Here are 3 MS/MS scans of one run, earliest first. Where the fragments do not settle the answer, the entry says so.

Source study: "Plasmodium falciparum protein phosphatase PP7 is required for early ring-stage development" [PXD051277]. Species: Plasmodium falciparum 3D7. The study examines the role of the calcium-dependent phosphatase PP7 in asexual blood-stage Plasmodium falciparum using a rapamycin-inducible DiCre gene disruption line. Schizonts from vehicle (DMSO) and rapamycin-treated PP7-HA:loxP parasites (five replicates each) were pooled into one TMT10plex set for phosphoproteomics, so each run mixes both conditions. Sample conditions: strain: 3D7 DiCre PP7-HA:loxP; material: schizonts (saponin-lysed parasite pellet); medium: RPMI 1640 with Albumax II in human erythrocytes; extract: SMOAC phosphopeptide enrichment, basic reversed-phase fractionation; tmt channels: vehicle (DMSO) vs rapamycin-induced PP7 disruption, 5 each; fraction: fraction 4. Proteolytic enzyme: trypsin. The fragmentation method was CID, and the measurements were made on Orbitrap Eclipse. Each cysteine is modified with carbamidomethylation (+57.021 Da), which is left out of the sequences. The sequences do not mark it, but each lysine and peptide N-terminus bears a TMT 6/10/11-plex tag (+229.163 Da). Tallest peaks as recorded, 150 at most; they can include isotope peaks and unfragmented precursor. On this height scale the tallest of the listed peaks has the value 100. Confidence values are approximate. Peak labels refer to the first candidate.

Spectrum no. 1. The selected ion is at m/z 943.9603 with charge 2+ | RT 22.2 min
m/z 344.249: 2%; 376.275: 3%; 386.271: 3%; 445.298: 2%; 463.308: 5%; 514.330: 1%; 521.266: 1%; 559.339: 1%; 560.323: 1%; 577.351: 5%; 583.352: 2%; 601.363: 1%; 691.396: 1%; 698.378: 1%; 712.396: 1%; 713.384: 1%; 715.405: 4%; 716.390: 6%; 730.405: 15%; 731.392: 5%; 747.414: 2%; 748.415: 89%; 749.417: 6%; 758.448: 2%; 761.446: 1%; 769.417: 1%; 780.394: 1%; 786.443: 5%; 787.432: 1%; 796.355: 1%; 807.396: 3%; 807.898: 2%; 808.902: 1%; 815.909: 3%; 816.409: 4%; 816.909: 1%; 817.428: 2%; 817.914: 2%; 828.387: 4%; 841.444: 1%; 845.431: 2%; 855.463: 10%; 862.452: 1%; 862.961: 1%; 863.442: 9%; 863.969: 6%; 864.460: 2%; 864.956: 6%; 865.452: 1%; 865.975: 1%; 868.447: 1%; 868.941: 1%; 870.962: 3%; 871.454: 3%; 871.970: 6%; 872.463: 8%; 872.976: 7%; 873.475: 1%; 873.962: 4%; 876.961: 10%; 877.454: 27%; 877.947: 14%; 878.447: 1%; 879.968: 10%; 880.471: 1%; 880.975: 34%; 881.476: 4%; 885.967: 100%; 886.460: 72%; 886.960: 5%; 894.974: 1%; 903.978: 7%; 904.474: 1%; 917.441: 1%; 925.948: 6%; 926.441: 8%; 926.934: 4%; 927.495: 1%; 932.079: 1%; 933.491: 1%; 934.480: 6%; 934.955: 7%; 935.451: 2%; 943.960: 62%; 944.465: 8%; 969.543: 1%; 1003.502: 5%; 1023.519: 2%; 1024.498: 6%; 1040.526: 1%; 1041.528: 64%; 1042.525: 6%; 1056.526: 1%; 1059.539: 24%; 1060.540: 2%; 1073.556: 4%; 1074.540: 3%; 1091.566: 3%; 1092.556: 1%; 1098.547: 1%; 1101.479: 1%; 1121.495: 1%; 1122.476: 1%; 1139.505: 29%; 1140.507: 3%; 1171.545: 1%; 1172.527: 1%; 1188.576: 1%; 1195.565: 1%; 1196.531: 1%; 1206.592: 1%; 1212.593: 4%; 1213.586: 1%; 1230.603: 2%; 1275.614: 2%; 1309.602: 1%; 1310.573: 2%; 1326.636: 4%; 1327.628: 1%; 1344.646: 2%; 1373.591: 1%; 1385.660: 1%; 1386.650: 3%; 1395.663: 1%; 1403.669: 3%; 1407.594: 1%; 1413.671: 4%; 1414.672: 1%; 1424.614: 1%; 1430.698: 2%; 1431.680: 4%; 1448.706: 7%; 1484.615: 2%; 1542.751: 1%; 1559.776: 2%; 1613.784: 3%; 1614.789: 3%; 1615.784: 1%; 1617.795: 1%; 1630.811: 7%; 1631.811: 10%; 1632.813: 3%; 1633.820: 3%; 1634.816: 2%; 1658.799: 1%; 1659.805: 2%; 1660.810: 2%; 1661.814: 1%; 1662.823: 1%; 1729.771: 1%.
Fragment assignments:
376.28 y1
463.31 y2
577.35 y3
691.40 y4
748.42 y5
863.44 y6
934.48 y7
1101.48 y8
1373.59 y11
386.27 b1
514.33 b2
601.36 b3
715.41 b4
786.44 b5
1139.51 b8
1196.53 b9
1310.57 b10
1424.61 b11
445.30 y2-H2O
559.34 y3-H2O
560.32 y3-NH3
730.41 y5-H2O
731.39 y5-NH3
845.43 y6-H2O
1003.50 y8-H3PO4
1074.54 y9-H3PO4
1188.58 y10-H3PO4
1275.61 y11-H3PO4
1403.67 y12-H3PO4
1484.62 y12-NH3
583.35 b3-H2O
698.38 b4-NH3
769.42 b5-NH3
855.46 b6-H3PO4
1041.53 b8-H3PO4
1121.50 b8-H2O
1122.48 b8-NH3
521.27 b8-H3PO4(2+)
1098.55 b9-H3PO4
1212.59 b10-H3PO4
1326.64 b11-H3PO4
1407.59 b11-NH3
1413.67 b12-H3PO4
758.45 a5
894.97 precursor-H3PO4(2+)
934.96 precursor-H2O(2+)
943.96 precursor(2+)
749.42 y5 13C
935.45 precursor-H2O(2+) 13C
944.47 precursor(2+) 13C
1042.53 b8-H3PO4 13C
1140.51 b8 13C
1213.59 b10-H3PO4 13C
1414.67 b12-H3PO4 13C
Sequences that fit:
1. RQSNAS[+79.9663]AN[+0.9840]GNNSK, probability 0.90
Precursor error: +0.6 ppm
From protein: Protein transport protein Sec61 subunit beta (PF3D7_0821800, C0H4W6)
Organism: Plasmodium falciparum
Residues the ladder does not order: none

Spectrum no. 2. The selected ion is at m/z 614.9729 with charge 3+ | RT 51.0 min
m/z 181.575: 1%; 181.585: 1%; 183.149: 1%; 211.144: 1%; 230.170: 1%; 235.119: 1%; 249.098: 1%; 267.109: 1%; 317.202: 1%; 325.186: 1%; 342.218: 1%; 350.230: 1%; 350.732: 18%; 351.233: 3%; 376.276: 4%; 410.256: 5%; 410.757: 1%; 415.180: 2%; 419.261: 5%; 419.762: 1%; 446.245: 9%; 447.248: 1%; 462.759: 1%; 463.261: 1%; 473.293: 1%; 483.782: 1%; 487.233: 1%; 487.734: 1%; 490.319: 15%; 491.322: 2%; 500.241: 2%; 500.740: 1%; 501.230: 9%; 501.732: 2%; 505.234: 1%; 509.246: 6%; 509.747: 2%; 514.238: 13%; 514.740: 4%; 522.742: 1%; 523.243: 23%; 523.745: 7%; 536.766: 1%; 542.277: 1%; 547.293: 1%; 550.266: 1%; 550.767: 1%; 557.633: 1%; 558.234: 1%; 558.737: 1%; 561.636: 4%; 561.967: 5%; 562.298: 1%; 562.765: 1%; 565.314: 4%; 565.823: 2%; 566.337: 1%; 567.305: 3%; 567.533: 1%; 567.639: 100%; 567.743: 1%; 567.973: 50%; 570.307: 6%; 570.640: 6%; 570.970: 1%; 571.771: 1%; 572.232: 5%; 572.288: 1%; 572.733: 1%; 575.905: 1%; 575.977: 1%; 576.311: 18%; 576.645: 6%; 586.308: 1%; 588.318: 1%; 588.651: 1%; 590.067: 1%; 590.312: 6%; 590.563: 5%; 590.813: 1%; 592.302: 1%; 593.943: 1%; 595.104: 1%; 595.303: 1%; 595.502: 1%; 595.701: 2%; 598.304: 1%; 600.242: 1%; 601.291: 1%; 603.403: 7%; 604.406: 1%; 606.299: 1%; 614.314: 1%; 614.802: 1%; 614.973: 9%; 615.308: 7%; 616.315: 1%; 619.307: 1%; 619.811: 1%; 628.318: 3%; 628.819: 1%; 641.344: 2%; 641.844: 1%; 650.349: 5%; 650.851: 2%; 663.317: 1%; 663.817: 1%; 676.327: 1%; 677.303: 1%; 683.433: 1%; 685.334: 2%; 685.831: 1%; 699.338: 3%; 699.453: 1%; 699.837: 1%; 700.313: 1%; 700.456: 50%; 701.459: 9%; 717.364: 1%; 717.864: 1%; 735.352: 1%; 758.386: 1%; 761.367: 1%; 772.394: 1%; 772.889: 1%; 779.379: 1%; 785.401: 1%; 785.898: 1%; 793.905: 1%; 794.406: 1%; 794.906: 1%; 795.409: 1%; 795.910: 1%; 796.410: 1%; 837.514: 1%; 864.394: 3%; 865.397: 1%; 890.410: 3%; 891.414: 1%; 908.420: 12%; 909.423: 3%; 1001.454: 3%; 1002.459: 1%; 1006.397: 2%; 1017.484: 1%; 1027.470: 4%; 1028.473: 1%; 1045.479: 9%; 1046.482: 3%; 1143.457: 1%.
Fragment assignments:
376.28 y1
490.32 y2
603.40 y3
700.46 y4
350.73 y4(2+)
837.51 y5
419.26 y5(2+)
483.78 y6(2+)
565.31 y7(2+)
699.34 y9(2+)
446.25 b2
1006.40 b6
1143.46 b7
572.23 b7(2+)
677.30 b9(2+)
473.29 y2-NH3
683.43 y4-NH3
342.22 y4-NH3(2+)
650.35 y9-H3PO4(2+)
779.38 b5-H3PO4
908.42 b6-H3PO4
1045.48 b7-H3PO4
523.24 b7-H3PO4(2+)
571.77 b8-H3PO4(2+)
628.32 b9-H3PO4(2+)
685.33 b10-H3PO4(2+)
614.97 precursor(3+)
183.15 internal-PL-CO
211.14 internal-PL
235.12 internal-HP
249.10 internal-EH-H2O
267.11 internal-EH
325.19 internal-PLN
230.17 tag ion
351.23 y4(2+) 13C
419.76 y5(2+) 13C
447.25 b2 13C
491.32 y2 13C
523.75 b7-H3PO4(2+) 13C
572.73 b7(2+) 13C
604.41 y3 13C
615.31 precursor(3+) 13C
628.82 b9-H3PO4(2+) 13C
650.85 y9-H3PO4(2+) 13C
685.83 b10-H3PO4(2+) 13C
699.84 y9(2+) 13C
701.46 y4 13C
909.42 b6-H3PO4 13C
1046.48 b7-H3PO4 13C
Sequences that fit:
1. TN[+0.9840]T[+79.9663]SYEHPLNK, probability 0.80

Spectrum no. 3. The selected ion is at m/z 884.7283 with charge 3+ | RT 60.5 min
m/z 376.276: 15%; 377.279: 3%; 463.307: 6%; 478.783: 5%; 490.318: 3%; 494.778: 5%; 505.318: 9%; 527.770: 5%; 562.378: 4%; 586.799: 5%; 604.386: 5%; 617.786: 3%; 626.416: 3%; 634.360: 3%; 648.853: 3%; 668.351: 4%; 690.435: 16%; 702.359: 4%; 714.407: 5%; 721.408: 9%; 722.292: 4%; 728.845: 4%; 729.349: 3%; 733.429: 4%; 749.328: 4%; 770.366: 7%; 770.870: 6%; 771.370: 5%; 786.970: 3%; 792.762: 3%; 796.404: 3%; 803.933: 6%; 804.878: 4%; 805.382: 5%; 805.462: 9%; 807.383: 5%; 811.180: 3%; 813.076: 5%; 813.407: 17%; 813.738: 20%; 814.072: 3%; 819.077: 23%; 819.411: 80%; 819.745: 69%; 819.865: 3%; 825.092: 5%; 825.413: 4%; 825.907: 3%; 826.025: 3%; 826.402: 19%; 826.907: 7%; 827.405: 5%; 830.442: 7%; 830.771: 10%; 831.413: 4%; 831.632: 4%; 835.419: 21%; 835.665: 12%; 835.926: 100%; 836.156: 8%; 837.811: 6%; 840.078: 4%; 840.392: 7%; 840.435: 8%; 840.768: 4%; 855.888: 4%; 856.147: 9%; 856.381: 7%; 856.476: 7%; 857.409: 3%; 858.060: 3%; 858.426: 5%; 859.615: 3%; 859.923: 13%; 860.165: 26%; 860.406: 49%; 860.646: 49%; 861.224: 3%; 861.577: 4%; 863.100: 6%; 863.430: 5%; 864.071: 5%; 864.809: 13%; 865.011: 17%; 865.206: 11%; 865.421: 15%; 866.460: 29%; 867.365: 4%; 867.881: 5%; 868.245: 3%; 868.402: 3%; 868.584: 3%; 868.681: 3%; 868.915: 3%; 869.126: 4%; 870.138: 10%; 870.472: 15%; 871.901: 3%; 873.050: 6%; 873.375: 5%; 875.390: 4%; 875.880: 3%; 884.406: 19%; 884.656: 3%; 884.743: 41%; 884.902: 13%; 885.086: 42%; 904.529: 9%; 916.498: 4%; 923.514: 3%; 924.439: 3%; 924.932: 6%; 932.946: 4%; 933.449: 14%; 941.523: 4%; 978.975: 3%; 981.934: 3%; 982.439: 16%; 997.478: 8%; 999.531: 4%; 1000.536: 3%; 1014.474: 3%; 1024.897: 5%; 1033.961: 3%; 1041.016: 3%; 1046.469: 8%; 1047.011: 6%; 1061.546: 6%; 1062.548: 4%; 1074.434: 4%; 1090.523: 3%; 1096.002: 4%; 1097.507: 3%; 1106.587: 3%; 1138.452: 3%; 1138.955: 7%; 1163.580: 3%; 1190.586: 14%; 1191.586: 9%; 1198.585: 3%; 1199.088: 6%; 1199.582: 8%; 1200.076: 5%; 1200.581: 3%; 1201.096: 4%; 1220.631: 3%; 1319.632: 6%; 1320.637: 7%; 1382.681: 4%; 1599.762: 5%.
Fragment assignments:
376.28 y1
505.32 y2
604.39 y3
733.43 y4
1014.47 y6
702.36 b4
865.42 b5
1061.55 b7
1190.59 b8
1319.63 b9
728.85 b10(2+)
1138.45 b16(2+)
830.44 y5-NH3
916.50 y6-H3PO4
1097.51 y7-H3PO4
617.79 y8-H3PO4(2+)
722.29 y9-H2O(2+)
770.37 b11-H3PO4(2+)
377.28 y1 13C
729.35 b10(2+) 13C
770.87 b11-H3PO4(2+) 13C
771.37 b11-H3PO4(2+) 13C2
1062.55 b7 13C
1138.96 b16(2+) 13C
1191.59 b8 13C
1320.64 b9 13C
Sequences that fit:
1. TQNEYPVEEHT[+79.9663]S[+79.9663]NEVEK via the M+1 peak, probability 0.90
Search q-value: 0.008
From protein: Tetratricopeptide repeat protein, putative (PF3D7_1241900, Q8I510)
Organism: Plasmodium falciparum
Residues the ladder does not order: T1-E4, P6-V7, S12-N13